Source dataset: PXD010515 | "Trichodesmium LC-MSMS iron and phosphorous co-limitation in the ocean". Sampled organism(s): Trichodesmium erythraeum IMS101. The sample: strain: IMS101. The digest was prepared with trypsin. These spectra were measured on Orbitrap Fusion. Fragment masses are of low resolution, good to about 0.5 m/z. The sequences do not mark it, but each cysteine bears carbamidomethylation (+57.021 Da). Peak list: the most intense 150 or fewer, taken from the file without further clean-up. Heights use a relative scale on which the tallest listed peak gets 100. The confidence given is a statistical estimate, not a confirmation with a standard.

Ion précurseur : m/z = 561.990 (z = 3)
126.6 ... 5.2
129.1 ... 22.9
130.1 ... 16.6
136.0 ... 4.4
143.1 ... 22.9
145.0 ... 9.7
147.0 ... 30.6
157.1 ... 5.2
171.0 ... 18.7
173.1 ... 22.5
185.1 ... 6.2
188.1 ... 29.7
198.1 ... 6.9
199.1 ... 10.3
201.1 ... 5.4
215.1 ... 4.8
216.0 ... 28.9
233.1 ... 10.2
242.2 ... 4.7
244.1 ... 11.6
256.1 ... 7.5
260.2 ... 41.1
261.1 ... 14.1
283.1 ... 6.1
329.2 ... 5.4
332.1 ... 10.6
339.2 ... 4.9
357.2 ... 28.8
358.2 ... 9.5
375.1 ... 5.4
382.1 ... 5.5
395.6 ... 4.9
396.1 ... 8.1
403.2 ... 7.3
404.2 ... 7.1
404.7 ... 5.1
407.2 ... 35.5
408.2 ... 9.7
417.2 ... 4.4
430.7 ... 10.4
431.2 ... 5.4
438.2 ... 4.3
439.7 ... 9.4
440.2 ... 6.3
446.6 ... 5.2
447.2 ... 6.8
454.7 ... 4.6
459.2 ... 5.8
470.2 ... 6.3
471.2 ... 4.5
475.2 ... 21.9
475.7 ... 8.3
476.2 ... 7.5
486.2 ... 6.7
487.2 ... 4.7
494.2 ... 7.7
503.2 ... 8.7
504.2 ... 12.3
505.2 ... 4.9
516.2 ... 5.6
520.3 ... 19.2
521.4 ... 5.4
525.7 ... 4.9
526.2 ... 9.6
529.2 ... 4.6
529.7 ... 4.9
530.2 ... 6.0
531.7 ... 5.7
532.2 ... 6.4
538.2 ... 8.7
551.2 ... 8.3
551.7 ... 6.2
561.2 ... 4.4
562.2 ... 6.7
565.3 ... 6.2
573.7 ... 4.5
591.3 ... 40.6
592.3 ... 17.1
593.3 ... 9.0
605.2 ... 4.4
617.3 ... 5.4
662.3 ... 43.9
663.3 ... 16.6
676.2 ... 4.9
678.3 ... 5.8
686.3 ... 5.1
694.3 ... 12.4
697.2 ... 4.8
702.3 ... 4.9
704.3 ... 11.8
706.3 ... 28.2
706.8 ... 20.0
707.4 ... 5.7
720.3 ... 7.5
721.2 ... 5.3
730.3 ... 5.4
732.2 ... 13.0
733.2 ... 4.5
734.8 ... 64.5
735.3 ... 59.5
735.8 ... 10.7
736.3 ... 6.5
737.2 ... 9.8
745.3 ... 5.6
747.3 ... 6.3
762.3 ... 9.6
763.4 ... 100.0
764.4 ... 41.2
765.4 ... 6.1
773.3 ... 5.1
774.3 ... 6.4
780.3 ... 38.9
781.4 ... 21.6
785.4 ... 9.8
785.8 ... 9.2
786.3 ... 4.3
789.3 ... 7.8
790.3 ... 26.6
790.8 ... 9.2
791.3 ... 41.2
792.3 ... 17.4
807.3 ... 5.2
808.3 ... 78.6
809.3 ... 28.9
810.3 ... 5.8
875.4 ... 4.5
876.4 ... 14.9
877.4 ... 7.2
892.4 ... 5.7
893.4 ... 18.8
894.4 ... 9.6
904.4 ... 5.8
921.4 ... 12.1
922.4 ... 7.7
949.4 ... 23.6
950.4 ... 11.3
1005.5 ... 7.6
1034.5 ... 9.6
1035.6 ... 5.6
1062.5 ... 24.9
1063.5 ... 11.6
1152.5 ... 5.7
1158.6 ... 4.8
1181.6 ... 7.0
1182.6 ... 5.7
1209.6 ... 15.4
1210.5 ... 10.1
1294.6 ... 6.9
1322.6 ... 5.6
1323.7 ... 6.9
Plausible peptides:
#1 NTGPRPGGAITAALFLK 0.99
Modifications: none | Calculated mass: 1682.9468 Da | Cleavages seen: 13 of 16 | Protein match: Probable cytosol aminopeptidase (pepA, Q11A96) | Protein positions: 436-452
Ions assigned:
| m/z | ion |
|---|---|
| 147.0 | y1 |
| 188.1 | a2 |
| 216.0 | b2 |
| 260.2 | y2 |
| 404.7 | b9++ |
| 407.2 | y3 |
| 408.2 | y3 13C |
| 520.3 | y4 |
| 521.4 | y4 13C |
| 526.2 | b5 |
| 591.3 | y5 |
| 592.3 | y5 13C |
| 605.2 | b6-H2O |
| 662.3 | y6 |
| 663.3 | y6 13C |
| 706.3 | y14++ |
| 734.8 | y15++ |
| 737.2 | b8 |
| 763.4 | y7 |
| 764.4 | y7 13C |
| 785.4 | y16++ |
| 790.3 | b9-H2O |
| 808.3 | b9 |
| 809.3 | b9 13C |
| 876.4 | y8 |
| 877.4 | y8 13C |
| 921.4 | b10 |
| 922.4 | b10 13C |
| 1158.6 | y12 |